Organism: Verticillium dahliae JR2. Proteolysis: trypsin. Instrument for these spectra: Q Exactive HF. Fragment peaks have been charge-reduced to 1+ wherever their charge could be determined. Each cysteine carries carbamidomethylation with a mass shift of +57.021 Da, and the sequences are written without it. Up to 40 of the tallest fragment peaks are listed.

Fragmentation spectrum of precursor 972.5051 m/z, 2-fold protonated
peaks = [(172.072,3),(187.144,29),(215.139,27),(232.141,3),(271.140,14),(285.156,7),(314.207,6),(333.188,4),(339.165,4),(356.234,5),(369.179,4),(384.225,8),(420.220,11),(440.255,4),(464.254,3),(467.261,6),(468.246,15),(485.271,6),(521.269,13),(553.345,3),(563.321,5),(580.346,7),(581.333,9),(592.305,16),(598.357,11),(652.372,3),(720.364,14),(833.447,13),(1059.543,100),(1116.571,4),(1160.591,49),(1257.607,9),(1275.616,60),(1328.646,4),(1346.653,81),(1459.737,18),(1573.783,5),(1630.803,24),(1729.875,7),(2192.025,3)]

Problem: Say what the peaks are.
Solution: 232.141 y2 +GR | 333.188 y3 +T | 420.220 y4 +S | 521.269 y5 +T | 592.305 y6 +A | 720.364 y7 +Q | 833.447 y8 +L | 1059.543 y10 +PE | 1160.591 y11 +T | 1275.616 y12 +D | 1346.653 y13 +A | 1459.737 y14 +L | 1573.783 y15 +N | 1630.803 y16 +G | 1729.875 y17 +V | 215.139 b2 +TI | 314.207 b3 +V | 485.271 b5 +GN | 598.357 b6 +L | 1257.607 y12-H2O | 1328.646 y13-H2O | 467.261 b5-H2O | 468.246 b5-NH3 | 580.346 b6-H2O | 581.333 b6-NH3 | 652.372 b7-NH3 | 187.144 a2 | 172.072 internal-GN | 271.140 internal-VGN | 285.156 internal-GNL | 384.225 internal-IVGN

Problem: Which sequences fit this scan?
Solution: TIVGNLADTPELQATSTGR (99%)

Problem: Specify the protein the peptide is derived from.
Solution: Single-stranded DNA-binding protein (BJF96_g4589, A0A2J8DKV1), residues 31 to 49.